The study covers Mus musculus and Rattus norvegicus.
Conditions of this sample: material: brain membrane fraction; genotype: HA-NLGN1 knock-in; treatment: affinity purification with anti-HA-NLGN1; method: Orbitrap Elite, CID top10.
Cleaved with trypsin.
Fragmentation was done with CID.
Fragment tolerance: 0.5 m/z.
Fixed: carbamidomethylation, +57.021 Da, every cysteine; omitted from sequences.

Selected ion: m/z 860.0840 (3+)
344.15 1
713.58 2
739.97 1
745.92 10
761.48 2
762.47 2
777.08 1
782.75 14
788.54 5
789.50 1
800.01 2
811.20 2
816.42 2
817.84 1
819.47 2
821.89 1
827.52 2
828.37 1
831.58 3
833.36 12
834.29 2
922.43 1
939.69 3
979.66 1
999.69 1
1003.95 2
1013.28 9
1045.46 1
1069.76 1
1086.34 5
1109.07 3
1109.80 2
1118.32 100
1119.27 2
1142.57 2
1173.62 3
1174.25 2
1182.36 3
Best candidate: NTQPIM[Oxidation]DTDGSYFIYSKLNVQK
Confidence: 90%
Elemental formula: C114H176N28O38S
Calculated monoisotopic mass: 2577.2421 Da
Error: -4.6 ppm
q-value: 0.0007
From protein: Igh protein (Igh, Q99LC4)
Measured neutral mass: 2577.230 Da
Residues whose order the peaks leave open: N1-T2, P4-I5, D7-T8, D9-K22
Peak annotations:
y19++: 1118.32
y20-H2O+++ or y20-NH3+++: 782.75
y17++: 1013.28
y16++: 939.69
y20++: 1182.36
y14++: 831.58
y19-H2O++: 1109.07